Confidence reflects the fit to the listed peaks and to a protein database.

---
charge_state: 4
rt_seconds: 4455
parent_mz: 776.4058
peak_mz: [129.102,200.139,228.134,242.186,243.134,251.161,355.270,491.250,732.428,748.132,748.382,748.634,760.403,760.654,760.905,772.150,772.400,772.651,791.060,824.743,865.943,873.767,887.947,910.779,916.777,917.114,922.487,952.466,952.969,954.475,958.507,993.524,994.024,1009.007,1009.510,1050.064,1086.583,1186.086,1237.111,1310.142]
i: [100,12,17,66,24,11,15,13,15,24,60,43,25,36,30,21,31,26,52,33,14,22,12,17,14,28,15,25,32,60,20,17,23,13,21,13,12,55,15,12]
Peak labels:
129.102  y1-H2O
242.186  b2
243.134  internal IE
251.161  y4(2+)
355.270  b3
491.250  internal IEFT
732.428  b6
748.132  y24(4+)
748.382  y24(4+) M+1
748.634  y24(4+) M+2
760.403  parent-CH4SO(4+)
760.654  parent-CH4SO(4+) M+1
760.905  parent-CH4SO(4+) M+2
772.150  parent-NH3(4+)
772.400  parent-NH3(4+) M+1
772.651  parent-NH3(4+) M+2
791.060  y19(3+)
824.743  y20(3+)
873.767  y21(3+)
887.947  y14(2+)
916.777  y22(3+)
917.114  y22(3+) M+1
952.466  y15(2+)
952.969  y15(2+) M+1
954.475  y23(3+)
1009.007  y16(2+)
1009.510  y16(2+) M+1
1086.583  b9
1186.086  y19(2+)
1310.142  y21(2+)
What it could be: {"IKIEFTPEQIEEFKEAFM(+15.99)LFDRTPK": "90%"}
PTMs: oxidation on M18; Chemical formula: C144H220N32O42S; Share of listed intensity explained: 85%; Bonds covered: 10 of 24; From protein: Myosin light chain 3 (MYL3, P08590); Location: 42-66; Precursor neutral mass: 3101.594 Da

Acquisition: Taxon: Homo sapiens. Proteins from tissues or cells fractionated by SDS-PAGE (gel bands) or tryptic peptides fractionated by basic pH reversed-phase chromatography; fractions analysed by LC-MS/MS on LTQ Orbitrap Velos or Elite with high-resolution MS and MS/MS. Protein digestion was performed with trypsin. Which fragmentation method? HCD.